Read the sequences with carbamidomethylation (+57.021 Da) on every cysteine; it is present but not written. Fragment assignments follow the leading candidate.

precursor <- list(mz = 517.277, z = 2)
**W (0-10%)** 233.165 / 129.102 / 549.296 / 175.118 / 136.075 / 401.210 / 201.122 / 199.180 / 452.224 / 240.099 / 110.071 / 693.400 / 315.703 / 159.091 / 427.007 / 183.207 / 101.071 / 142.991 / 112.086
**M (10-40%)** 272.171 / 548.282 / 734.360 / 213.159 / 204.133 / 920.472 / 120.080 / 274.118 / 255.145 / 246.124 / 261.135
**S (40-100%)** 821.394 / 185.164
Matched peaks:
y_1 175.118
y_2 272.171
y_3 401.210
y_4 548.282
y_5 734.360
y_6 821.394
b_2 213.159
y_2-NH3 255.145
y_7-NH3++ 452.224
a_2 185.164
SW-CO internal 246.124
SW internal 274.118
immonium R-NH3 112.086
immonium F 120.080
immonium W 159.091
Suggested sequence: LVSWFEPR
ID confidence: confident, 99%
Alternatives: none found
Modified residues: none; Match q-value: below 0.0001; Source protein: Myosin-4 (MYO4, P32492); Residues: 1338-1345; Observed mass: 1032.539 Da; Order not fixed by the main ion series: L1-V2

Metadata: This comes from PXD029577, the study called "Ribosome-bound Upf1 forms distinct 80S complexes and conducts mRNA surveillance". Organism: Saccharomyces cerevisiae. Conditions of this sample: method: Orbitrap Fusion Lumos, C-terminal FLAG tag dataset. The protease used was trypsin.